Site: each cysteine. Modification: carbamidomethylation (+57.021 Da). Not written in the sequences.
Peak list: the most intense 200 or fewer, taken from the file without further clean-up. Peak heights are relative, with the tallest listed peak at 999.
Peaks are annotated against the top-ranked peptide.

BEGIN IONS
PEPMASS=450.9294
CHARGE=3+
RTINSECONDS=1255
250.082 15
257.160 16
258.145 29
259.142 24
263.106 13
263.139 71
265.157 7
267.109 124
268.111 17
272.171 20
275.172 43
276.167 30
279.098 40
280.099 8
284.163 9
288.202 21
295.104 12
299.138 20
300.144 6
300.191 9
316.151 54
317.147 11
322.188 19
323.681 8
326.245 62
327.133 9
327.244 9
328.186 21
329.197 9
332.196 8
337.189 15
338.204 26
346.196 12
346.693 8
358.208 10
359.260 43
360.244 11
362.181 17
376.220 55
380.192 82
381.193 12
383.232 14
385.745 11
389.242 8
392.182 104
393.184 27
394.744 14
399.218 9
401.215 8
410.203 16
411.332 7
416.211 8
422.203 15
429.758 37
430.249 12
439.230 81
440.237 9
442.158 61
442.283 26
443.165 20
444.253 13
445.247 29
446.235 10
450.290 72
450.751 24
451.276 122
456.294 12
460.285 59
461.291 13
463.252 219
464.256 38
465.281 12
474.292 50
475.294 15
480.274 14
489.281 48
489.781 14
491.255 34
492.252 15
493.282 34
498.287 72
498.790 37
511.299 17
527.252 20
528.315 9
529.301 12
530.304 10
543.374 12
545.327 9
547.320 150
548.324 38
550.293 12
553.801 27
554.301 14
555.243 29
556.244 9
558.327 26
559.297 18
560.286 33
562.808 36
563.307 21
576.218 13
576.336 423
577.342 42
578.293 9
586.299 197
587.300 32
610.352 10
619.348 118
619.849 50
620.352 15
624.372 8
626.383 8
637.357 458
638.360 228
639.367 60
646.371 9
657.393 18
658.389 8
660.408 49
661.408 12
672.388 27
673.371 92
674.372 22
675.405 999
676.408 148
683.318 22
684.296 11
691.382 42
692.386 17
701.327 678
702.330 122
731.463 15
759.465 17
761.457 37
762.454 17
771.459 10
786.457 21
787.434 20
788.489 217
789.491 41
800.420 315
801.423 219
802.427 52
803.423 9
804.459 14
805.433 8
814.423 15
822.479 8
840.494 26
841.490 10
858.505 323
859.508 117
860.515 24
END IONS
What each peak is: y5-H2O++ = 265.157, y6-NH3++ = 322.188, b6-H2O++ = 337.189, b3-H2O = 338.204, b6++ = 346.196, LEH-H2O internal = 362.181, LEH internal = 380.192, LEH internal M+1 = 381.193, y8++ = 429.758, y4-H2O = 442.283, precursor-NH3+++ = 445.247, y4 = 460.285, y4 M+1 = 461.291, a4 = 465.281, y9-H2O++ = 489.281, y9-H2O++ M+1 = 489.781, b4 = 493.282, y9++ = 498.287, y9++ M+1 = 498.790, y5-H2O = 529.301, y5 = 547.320, y5 M+1 = 548.324, y10-H2O++ = 553.801, y10-H2O++ M+1 = 554.301, y10++ = 562.808, y10++ M+1 = 563.307, y11-H2O++ = 610.352, y11++ = 619.348, y11++ M+1 = 619.849, y11++ M+2 = 620.352, y6 = 660.408, y6 M+1 = 661.408, b6-H2O = 673.371, b6-H2O M+1 = 674.372, b6 = 691.382, b6 M+1 = 692.386, y7 = 761.457, y7 M+1 = 762.454, b7-H2O = 786.457, b7 = 804.459, y8-H2O = 840.494, y8-H2O M+1 = 841.490, y8 = 858.505, y8 M+1 = 859.508, y8 M+2 = 860.515
Top hit: LLEHPTISTLAR, probability 0.99
Modifications: none
Monoisotopic mass: 1349.7667 Da
Bonds covered: 8 of 11
Neutral mass: 1349.766 Da
Residues whose order the peaks leave open: T9-R12
Likely interfering peptide: LLVLSTQK/2 at m/z 451.29, with y2 = 275.172, b3 = 326.245, y3 = 376.220, y4 = 463.252, y5 = 576.336, y6 = 675.405, y7 = 788.489

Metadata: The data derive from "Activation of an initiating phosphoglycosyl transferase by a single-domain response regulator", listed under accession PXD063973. Sample: Myxococcus xanthus DK 1622. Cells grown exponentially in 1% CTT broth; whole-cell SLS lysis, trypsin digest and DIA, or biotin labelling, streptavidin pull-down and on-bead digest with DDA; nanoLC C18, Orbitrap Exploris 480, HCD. Cleaved with trypsin. For these measurements the instrument was Orbitrap Exploris 480 and fragmentation was done by HCD.